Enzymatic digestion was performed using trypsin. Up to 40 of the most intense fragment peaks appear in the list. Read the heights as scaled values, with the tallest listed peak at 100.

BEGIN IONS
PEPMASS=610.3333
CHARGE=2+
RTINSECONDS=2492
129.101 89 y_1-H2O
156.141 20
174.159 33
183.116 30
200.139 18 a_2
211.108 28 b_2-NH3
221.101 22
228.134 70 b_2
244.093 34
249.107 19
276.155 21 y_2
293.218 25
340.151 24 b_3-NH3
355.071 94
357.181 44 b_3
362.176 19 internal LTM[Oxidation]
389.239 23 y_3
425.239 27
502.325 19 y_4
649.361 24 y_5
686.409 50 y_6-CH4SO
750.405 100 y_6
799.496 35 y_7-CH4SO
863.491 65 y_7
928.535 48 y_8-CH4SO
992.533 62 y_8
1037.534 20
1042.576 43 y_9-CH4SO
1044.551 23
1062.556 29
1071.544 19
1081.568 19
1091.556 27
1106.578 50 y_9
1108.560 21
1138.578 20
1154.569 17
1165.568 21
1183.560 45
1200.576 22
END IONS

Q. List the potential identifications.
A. INELTM[Oxidation]LIEK (almost certain)